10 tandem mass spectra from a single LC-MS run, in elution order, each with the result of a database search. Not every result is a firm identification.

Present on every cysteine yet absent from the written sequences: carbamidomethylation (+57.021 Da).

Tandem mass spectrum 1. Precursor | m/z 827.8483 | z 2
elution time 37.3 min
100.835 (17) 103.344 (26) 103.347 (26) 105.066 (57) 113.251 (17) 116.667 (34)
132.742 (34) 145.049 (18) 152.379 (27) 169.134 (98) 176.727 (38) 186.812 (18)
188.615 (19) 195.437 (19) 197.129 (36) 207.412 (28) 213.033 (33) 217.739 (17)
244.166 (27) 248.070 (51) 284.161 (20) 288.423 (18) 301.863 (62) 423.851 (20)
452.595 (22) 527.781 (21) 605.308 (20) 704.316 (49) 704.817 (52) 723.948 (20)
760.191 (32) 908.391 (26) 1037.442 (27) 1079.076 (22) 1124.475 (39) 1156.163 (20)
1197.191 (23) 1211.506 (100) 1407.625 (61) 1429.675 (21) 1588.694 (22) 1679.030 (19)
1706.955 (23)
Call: SCPVSSESGCISCPK
Probability correct: 0.90
Alternative assignments: none
Modifications: only the fixed ones; Molecular formula: C64H107N19O26S3; Precursor mass error: +1.4 ppm
Peak labels: y11 (1211.506) | y13 (1407.625) | y13^2 iso1 (704.817) | b2 (248.070) | y13^2 (704.316) | y10 (1124.475) | y2 (244.166) | y9 (1037.442) | y8 (908.391) | int. PVS (284.161)

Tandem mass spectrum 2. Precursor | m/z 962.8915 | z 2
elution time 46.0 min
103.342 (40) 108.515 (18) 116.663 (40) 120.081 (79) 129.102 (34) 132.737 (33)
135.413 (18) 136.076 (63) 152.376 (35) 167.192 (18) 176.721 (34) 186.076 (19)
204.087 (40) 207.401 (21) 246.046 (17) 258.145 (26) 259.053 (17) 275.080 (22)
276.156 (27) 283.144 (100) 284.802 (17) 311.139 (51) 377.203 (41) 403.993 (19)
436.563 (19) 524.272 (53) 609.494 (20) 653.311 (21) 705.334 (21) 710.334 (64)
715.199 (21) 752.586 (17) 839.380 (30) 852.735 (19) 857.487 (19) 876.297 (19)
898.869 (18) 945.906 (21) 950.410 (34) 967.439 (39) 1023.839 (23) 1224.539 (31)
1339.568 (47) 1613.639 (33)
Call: FYNCDEQQEGEFTEK selected as M+1
Probability correct: 0.99
Alternative assignments: none
Modifications: only the fixed ones; Molecular formula: C82H114N20O32S
Peak labels: a2 (283.144) | immonium F (120.081) | y6 (710.334) | immonium Y (136.076) | y4 (524.272) | b2 (311.139) | y11 (1339.568) | y3 (377.203) | y8 (967.439) | y1-H2O (129.102) | y8-NH3 (950.410) | y13 (1613.639) | y10 (1224.539) | y7 (839.380) | y2 (276.156) | y2-H2O (258.145) | int. NC (275.080) | y5 (653.311)

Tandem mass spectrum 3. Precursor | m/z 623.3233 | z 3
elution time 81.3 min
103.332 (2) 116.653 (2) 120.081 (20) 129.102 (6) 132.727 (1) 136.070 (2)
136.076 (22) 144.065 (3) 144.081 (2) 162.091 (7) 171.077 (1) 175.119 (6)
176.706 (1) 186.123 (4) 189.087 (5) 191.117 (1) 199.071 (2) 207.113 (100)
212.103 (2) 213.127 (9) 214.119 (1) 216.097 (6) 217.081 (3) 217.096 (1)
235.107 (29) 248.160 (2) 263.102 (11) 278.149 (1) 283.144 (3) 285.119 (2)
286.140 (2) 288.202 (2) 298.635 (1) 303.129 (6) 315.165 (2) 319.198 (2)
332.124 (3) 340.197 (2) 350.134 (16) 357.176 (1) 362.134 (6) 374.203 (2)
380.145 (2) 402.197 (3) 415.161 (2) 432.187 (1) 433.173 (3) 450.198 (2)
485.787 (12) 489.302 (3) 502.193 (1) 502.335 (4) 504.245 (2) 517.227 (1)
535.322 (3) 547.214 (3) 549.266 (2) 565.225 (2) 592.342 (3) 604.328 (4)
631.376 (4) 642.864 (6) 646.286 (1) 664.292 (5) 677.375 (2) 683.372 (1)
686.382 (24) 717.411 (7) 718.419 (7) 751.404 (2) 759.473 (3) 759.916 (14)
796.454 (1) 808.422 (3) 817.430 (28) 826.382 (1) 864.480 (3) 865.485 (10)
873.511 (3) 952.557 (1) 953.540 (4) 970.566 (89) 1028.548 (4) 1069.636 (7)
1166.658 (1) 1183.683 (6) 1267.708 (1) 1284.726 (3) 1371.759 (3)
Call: SFDFSTNVPNKT(fo)TLIR
Probability correct: 0.85
Alternative assignments: none
Modifications: formylation on T12; Molecular formula: C83H130N22O27; Precursor mass error: +0.3 ppm
Peak labels: a2 (207.113) | y8 (970.566) | b2 (235.107) | y14^2 (817.430) | y12^2 (686.382) | immonium F (120.081) | b3 (350.134) | y13^2 (759.916) | y8^2 (485.787) | int. FD (263.102) | y9 (1069.636) | y1 (175.119) | y11^2 (642.864) | int. TN (216.097) | y10 (1183.683) | int. STN (303.129) | int. ST (189.087) | y5 (631.376) | y4 (502.335) | y8-NH3 (953.540) | int. NV-CO (186.123) | int. STNV (402.197) | y6 (759.473) | y7 (873.511) | y9^2 (535.322) | y11 (1284.726) | y14-H2O^2 (808.422) | y10^2 (592.342) | b3-H2O (332.124) | y12 (1371.759) | int. PN (212.103) | int. STN-H2O (285.119) | int. TNV (315.165) | int. PNK (340.197) | y12-H2O^2 (677.375) | int. FSTN (450.198) | y13-NH3^2 (751.404) | y2 (288.202) | b2-H2O (217.096) | int. ST-H2O (171.077) | int. NV (214.119) | y8-H2O (952.557) | y11-NH3 (1267.708) | y10-NH3 (1166.658) | int. PNKT(fo)TL (683.372)

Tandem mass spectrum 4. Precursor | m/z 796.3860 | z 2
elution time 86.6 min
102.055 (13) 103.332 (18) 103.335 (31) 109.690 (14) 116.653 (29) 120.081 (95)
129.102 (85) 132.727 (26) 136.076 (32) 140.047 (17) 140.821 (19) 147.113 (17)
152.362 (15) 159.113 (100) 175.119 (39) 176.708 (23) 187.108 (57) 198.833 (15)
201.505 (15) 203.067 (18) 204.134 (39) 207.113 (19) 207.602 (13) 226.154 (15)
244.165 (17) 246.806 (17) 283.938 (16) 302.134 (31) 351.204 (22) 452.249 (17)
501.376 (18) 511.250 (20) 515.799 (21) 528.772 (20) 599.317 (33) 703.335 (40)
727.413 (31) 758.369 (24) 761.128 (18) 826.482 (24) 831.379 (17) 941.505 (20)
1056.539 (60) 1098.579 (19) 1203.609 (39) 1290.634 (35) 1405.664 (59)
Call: SVDSFDDVKFTFGK
Probability correct: 0.99
Alternative assignments: none
Modifications: none; Molecular formula: C73H106N16O24; Precursor mass error: +0.5 ppm
Peak labels: a2 (159.113) | immonium F (120.081) | y1-H2O (129.102) | y9 (1056.539) | y12 (1405.664) | b2 (187.108) | y12^2 (703.335) | y10 (1203.609) | y2 (204.134) | y11 (1290.634) | y5 (599.317) | y6 (727.413) | b3 (302.134) | y7 (826.482) | y3 (351.204) | y9^2 (528.772) | y8 (941.505) | int. DS (203.067) | y4 (452.249) | y1 (147.113)

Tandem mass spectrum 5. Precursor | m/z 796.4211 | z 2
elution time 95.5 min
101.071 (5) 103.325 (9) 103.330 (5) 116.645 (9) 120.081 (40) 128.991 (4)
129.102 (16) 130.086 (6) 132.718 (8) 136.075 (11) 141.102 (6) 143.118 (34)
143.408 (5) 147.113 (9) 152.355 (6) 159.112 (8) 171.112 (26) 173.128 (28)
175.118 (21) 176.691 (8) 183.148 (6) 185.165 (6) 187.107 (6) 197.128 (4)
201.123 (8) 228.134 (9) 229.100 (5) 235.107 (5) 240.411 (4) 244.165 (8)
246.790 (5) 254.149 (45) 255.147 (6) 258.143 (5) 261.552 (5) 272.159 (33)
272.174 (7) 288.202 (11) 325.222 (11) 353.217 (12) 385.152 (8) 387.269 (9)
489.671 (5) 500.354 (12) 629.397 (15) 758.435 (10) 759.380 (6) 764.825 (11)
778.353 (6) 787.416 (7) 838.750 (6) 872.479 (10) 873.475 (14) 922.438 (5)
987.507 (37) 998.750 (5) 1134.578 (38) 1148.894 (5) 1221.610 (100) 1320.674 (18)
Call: GLTVSFNN(deam)EELVIR
Probability correct: 0.60
Alternative assignments: GLTVSFN(deam)NEELVIR 0.40
The peaks do not settle the modification site.
Peak labels, assuming the first: y10 (1221.610) | b3-H2O (254.149) | immonium F (120.081) | y9 (1134.578) | y8 (987.507) | a2 (143.118) | b3 (272.159) | int. TV-CO (173.128) | b2 (171.112) | y1 (175.118) | y11 (1320.674) | y5 (629.397) | y4 (500.354) | b4-H2O (353.217) | y2 (288.202) | y6 (758.435) | y3 (387.269) | int. VS-CO (159.112) | a3 (244.165) | int. TV (201.123) | parent-H2O^2 (787.416) | int. VS (187.107) | int. SF (235.107)

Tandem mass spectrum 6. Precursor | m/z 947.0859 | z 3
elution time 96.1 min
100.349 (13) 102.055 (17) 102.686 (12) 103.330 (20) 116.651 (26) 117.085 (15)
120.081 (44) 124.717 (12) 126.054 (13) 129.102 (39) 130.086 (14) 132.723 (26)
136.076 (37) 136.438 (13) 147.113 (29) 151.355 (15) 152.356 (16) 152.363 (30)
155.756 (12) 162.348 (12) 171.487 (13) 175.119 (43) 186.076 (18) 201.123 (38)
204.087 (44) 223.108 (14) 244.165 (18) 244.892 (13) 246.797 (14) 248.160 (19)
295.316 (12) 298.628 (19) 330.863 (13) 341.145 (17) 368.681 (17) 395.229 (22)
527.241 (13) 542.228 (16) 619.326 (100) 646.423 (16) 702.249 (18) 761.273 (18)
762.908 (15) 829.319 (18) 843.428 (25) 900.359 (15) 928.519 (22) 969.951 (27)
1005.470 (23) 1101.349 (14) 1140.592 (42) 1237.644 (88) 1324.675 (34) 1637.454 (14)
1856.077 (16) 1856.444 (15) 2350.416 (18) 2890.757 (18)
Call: SYGDFCVAPNEGGCSPPDGSYLIFTK selected as M+1
Probability correct: 0.90
Alternative assignments: none
Modifications: only the fixed ones; Molecular formula: C125H180N30O42S2
Peak labels: y11^2 (619.326) | y11 (1237.644) | immonium F (120.081) | y10 (1140.592) | y1-H2O (129.102) | immonium Y (136.076) | y12 (1324.675) | y1 (147.113) | y18^2 (969.951) | y19^2 (1005.470) | y3 (395.229) | y8 (928.519) | y2 (248.160) | b7 (829.319) | int. PNE (341.145) | immonium E (102.055) | b8 (900.359) | a2 (223.108) | y1-NH3 (130.086)

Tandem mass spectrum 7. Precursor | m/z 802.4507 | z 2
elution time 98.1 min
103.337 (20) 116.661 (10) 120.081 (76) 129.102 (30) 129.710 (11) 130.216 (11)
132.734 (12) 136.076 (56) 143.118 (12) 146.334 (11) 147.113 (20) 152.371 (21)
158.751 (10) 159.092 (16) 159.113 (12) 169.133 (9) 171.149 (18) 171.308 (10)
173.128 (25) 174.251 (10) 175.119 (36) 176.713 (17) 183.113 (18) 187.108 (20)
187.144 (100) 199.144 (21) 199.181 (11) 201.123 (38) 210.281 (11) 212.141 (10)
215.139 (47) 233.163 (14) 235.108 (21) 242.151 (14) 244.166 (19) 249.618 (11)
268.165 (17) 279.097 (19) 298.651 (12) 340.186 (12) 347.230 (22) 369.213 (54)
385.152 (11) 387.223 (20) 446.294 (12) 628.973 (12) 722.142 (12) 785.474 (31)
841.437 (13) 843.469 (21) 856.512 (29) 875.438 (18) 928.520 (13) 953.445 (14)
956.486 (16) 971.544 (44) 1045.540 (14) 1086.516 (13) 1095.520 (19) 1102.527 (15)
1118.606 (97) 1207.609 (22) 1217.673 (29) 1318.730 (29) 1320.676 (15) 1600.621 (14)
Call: VSVTVFDAPQ(deam)LVTVK
Probability correct: 0.95
Alternative assignments: none
Modifications: deamidation on Q10; Molecular formula: C74H122N16O23; Precursor mass error: -0.0 ppm
Peak labels: y10 (1118.606) | immonium F (120.081) | b4-H2O (369.213) | y9 (971.544) | y7 (785.474) | y1-H2O (129.102) | y11 (1217.673) | y8 (856.512) | y12 (1318.730) | y3 (347.230) | b2 (187.108) | y1 (147.113) | b4 (387.223) | b3-H2O (268.165) | int. PQ(deam)L (340.186) | a2 (159.113) | y4 (446.294)

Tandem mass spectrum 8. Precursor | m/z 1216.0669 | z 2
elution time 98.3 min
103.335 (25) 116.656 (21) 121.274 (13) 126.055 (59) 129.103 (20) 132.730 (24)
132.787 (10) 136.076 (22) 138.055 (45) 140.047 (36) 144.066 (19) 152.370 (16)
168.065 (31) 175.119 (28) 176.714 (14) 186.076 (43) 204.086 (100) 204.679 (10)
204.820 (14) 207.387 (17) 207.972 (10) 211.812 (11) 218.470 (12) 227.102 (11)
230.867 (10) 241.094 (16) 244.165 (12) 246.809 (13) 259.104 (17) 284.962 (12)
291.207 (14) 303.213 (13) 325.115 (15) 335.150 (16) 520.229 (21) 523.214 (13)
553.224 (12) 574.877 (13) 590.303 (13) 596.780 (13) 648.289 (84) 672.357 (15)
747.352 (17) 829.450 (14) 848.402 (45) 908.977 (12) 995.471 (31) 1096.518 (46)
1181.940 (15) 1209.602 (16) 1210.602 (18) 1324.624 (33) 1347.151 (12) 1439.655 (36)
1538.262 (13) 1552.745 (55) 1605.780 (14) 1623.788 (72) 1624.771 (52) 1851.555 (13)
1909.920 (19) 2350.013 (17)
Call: no confident match

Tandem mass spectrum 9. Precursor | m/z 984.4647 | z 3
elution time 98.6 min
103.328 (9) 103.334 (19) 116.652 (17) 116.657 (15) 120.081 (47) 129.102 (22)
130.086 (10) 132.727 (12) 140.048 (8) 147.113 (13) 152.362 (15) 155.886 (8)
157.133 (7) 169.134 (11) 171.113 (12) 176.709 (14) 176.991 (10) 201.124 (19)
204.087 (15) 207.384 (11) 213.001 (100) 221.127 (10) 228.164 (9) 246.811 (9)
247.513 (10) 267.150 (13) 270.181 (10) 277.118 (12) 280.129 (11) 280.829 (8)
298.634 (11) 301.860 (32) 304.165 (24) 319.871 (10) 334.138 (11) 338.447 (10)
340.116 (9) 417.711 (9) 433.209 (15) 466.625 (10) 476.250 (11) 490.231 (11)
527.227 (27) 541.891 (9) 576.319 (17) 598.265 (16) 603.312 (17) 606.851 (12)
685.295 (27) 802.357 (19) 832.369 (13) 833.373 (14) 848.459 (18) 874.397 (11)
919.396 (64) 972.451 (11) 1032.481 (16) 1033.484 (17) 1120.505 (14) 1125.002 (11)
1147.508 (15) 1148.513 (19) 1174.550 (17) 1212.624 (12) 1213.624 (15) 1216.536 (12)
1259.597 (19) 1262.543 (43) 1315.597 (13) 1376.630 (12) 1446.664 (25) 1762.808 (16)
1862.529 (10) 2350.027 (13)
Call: VGFEGIVGADDKTDVALDDISFSAGCYK selected as M+2
Probability correct: 0.99
Alternative assignments: none
Modifications: only the fixed ones; Molecular formula: C129H197N31O46S
Peak labels: y8 (919.396) | immonium F (120.081) | y11 (1262.543) | y6 (685.295) | y4 (527.227) | y13 (1446.664) | b3 (304.165) | a2 (129.102) | y10 iso1 (1148.513) | b6 (603.312) | y9 iso1 (1033.484) | y5 (598.265) | y9 (1032.481) | b4 (433.209) | y10 (1147.508) | y7 iso1 (833.373) | y1 (147.113) | y7 (832.369) | b5 (490.231) | int. GFE (334.138) | y1-NH3 (130.086) | int. GIV (270.181)

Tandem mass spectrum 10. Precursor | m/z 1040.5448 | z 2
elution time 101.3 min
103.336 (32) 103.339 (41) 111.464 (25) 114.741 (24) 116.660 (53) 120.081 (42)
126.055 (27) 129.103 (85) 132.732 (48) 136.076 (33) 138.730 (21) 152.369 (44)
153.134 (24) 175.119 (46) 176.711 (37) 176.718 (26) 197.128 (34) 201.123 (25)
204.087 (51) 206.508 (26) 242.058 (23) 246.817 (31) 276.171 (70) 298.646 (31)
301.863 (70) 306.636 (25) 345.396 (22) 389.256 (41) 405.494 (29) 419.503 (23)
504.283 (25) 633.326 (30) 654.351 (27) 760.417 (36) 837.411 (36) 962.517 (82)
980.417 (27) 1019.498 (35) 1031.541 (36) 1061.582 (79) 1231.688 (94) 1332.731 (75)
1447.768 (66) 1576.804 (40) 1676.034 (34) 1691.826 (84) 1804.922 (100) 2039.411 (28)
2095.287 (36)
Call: FKIDQ(deam)DTGLVTTLETLER
Probability correct: 0.99
Alternative assignments: none
Modifications: deamidation on Q5; Molecular formula: C91H150N22O33; Precursor mass error: +0.7 ppm
Peak labels: y16 (1804.922) | y11 (1231.688) | y15 (1691.826) | y8 (962.517) | y9 (1061.582) | y12 (1332.731) | b2 (276.171) | y13 (1447.768) | y1 (175.119) | immonium F (120.081) | b3 (389.256) | y14 (1576.804) | y15-H2O^2 (837.411) | parent-H2O^2 (1031.541) | y6 (760.417) | b9 (1019.498) | b5 (633.326) | int. VT (201.123) | b4 (504.283)

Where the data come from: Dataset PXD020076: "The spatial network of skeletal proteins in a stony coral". The material is from Stylophora pistillata. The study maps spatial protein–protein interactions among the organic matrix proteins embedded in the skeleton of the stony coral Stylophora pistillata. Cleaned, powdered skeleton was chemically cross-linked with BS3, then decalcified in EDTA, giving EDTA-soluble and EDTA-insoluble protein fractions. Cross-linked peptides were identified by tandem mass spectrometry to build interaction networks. Bleached skeletal powder cross-linked with BS3 (5 or 10 mM), decalcified in 0.5 M EDTA into soluble and insoluble fractions, SDS-PAGE stacked, in-gel trypsin digestion; C18 reversed-phase LC-MS/MS on Q Exactive HF, cross-link search. Experimental condition: material: skeleton (cleaned skeletal powder); treatment: BS3 cross-linking; extract: EDTA-soluble skeletal organic matrix. The protease here was trypsin. Data acquired on Q Exactive HF.